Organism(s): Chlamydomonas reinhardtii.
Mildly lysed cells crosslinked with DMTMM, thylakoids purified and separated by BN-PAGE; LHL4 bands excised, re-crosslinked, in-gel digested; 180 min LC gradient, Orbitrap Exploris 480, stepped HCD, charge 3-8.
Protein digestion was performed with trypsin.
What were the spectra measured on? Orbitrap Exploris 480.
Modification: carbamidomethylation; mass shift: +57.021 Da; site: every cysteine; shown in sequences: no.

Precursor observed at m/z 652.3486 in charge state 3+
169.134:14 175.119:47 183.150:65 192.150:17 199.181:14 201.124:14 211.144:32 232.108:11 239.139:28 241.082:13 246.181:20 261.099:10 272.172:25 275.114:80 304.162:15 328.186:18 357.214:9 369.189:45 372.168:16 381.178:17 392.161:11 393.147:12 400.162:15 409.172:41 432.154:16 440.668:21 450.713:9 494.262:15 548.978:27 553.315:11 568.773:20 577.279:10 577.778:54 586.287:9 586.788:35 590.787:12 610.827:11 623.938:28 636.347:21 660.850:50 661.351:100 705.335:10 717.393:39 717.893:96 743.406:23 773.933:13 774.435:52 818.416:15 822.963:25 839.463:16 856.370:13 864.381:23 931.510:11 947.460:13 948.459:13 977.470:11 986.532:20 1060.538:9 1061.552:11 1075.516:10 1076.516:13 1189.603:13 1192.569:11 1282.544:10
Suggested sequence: [Gln->pyro-Glu]-QEAPLITDRFNALEQVK [probable]
Formula: C87H139N23O28
Monoisotopic mass: 1954.0160 Da
Precursor error: +4.1 ppm
Cleavages seen: 5 of 16
From protein: Cytochrome b559 subunit alpha (psbE, P48268)
Observed mass: 1954.024 Da
Peaks accounted for:
169.134 14 ?
175.119 47 ?
183.150 65 ?
192.150 17 ?
199.181 14 ?
201.124 14 ?
211.144 32 ?
232.108 11 ?
239.139 28 ?
241.082 13 b2+
246.181 20 y2+
261.099 10 ?
272.172 25 ?
275.114 80 ?
304.162 15 ?
328.186 18 ?
357.214 9 y3-NH3+
369.189 45 ?
372.168 16 ?
381.178 17 a4+
392.161 11 ?
393.147 12 ?
400.162 15 ?
409.172 41 b4+
432.154 16 ?
440.668 21 ?
450.713 9 ?
494.262 15 ?
548.978 27 ?
553.315 11 ?
568.773 20 ?
577.279 10 ?
577.778 54 ?
586.287 9 ?
586.788 35 ?
590.787 12 ?
610.827 11 ?
623.938 28 ?
636.347 21 ?
660.850 50 y11++
661.351 100 ?
705.335 10 ?
717.393 39 y12++
717.893 96 ?
743.406 23 ?
773.933 13 y13++
774.435 52 ?
818.416 15 ?
822.963 25 ?
839.463 16 ?
856.370 13 ?
864.381 23 ?
931.510 11 ?
947.460 13 ?
948.459 13 ?
977.470 11 ?
986.532 20 ?
1060.538 9 ?
1061.552 11 ?
1075.516 10 ?
1076.516 13 ?
1189.603 13 ?
1192.569 11 ?
1282.544 10 ?